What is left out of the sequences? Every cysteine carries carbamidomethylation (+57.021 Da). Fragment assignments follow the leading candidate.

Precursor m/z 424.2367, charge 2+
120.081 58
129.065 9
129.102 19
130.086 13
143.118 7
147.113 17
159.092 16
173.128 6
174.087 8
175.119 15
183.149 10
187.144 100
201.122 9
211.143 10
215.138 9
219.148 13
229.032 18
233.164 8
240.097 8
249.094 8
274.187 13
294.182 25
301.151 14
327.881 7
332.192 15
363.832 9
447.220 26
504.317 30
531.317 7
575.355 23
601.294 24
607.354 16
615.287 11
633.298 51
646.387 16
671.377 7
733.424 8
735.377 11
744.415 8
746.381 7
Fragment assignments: [(147.113, "y1 +K"), (294.182, "y2 +F"), (504.317, "y4 +PI"), (575.355, "y5 +A"), (646.387, "y6 +A"), (733.424, "y7 +S"), (129.102, "y1-H2O"), (130.086, "y1-NH3"), (174.087, "a2"), (120.081, "immonium F")]
Possible identities:
- NSAAPIFK [99%]
Molecular formula: C39H62N10O11; Theoretical neutral mass: 846.4600 Da; Error: -1.3 ppm; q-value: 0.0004; Protein match: E3 ubiquitin-protein ligase HECW1 (HECW1, Q76N89); Position in protein: 181-188; Species: Homo sapiens; Observed mass: 846.459 Da; Residues whose order the peaks leave open: P5-I6

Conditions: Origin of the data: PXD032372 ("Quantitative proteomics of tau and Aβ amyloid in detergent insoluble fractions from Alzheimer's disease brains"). The material is from Homo sapiens. Experimental condition: material: frontal cortex; clinical group: Alzheimer's disease. The protein sample was treated with trypsin for digestion. Spectra from Orbitrap Eclipse, fragmentation method HCD.